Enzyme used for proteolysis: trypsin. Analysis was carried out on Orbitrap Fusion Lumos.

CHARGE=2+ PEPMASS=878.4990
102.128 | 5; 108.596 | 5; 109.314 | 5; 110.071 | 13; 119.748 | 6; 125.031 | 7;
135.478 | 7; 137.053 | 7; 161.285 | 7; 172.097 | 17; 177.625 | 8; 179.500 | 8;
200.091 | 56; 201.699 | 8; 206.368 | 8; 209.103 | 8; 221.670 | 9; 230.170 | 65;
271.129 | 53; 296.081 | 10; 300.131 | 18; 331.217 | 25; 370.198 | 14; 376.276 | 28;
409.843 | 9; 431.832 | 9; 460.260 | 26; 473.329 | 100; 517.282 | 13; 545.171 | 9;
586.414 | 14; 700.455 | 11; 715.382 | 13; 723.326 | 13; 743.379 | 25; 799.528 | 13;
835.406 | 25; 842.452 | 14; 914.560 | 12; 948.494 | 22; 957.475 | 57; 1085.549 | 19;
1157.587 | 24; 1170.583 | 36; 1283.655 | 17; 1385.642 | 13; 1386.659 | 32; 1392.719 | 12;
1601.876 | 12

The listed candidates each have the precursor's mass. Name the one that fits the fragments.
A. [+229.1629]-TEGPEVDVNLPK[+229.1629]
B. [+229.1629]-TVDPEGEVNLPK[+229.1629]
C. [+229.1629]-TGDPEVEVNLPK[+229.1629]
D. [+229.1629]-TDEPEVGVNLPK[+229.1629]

A, peptide [+229.1629]-TEGPEVDVNLPK[+229.1629]. How many b and y ions match? 14 for A, 9 for B, 9 for C and 9 for D.

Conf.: firm
Assigned peaks: 473.33 (y2), 230.17 (intact tag), 957.48 (b7), 1170.58 (b9), 376.28 (y1), 460.26 (b2), 331.22 (b1), 743.38 (b5), 1283.66 (b10), 842.45 (b6), 586.41 (y3), 799.53 (y5), 517.28 (b3), 715.38 (a5), 914.56 (y6), 700.46 (y4)